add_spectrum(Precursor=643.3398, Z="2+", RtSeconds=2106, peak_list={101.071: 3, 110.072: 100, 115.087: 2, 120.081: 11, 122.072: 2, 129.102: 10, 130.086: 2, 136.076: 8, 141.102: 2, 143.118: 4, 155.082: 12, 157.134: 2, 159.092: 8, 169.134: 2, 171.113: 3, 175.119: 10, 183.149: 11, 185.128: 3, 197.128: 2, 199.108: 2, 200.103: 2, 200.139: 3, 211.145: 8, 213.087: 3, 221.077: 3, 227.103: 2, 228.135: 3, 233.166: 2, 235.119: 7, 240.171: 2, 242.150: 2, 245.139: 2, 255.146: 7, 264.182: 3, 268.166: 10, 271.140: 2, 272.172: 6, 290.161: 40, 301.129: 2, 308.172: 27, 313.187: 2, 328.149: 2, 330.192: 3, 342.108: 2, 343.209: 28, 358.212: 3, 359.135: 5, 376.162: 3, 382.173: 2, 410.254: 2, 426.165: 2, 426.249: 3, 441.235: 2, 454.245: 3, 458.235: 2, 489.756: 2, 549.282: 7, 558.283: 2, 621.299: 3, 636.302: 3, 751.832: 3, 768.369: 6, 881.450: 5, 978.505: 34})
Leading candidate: GLHPLFYDAPR
How sure: 99%
Other candidates: none
Modified residues: none
Mass error: +2.8 ppm
Intensity explained: 73%
Backbone bonds with an ion: 9 of 10
Measured neutral mass: 1284.665 Da
Residues the ladder does not order: G1-L2
Interpreted peaks: 110.072 imm. H | 120.081 imm. F | 136.076 imm. Y | 143.118 a2 | 171.113 b2 | 175.119 y1 | 183.149 int(PL-28) | 211.145 int(PL) | 235.119 int(HP) | 255.146 y2-17 | 272.172 y2 | 290.161 b3-18 | 308.172 b3 | 343.209 y3 | 358.212 int(PLF) | 426.165 int(FYD) | 458.235 y4 | 489.756 y8^2+ | 549.282 y9-18^2+ | 558.283 y9^2+ | 621.299 y5 | 636.302 int(PLFYD) | 768.369 y6 | 881.450 y7 | 978.505 y8

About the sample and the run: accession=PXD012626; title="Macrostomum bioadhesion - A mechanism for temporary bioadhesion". The biological material was derived from Macrostomum lignano. Sample details: strain: DV1. The proteins underwent trypsin digestion. Instrument: Q Exactive; fragmentation: HCD.